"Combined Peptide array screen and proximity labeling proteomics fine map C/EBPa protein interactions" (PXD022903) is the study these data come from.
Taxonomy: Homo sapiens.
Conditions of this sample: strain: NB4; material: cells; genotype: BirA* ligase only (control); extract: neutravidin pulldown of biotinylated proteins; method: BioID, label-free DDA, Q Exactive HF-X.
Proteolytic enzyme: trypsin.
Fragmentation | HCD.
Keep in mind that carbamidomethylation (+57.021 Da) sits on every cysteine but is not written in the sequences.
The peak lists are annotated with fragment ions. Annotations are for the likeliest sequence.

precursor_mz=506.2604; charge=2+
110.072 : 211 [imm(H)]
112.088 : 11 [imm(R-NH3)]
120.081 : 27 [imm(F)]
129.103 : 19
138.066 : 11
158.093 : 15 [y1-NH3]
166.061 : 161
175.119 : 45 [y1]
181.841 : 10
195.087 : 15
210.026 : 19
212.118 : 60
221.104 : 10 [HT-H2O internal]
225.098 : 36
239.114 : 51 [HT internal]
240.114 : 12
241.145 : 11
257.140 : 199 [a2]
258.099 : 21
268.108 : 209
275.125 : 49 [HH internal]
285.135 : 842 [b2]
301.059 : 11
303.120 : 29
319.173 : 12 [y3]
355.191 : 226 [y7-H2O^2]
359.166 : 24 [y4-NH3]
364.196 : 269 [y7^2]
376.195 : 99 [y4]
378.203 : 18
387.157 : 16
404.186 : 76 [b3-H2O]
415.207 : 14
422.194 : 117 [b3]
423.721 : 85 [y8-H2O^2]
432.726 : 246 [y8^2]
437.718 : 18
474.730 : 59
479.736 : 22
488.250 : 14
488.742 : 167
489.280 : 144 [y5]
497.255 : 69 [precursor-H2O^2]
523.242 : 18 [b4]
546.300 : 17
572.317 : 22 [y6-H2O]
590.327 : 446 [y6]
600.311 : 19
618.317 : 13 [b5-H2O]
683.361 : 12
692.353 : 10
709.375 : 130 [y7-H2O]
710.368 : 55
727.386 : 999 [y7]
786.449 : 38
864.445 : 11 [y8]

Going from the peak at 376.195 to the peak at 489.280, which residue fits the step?
The spacing of 113.085 matches leucine or isoleucine (L/I), whose residue mass is 113.084.

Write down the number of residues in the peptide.
A total of 9 residues.

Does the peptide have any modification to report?
None.

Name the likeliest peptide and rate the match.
{"FHHTIGGSR": "99%"}

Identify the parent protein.
Large ribosomal subunit protein eL15 (RPL15, P61313), residues 180 to 188.

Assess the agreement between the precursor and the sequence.
Taking 506.2596 as the calculated m/z, the error equals +1.6 ppm.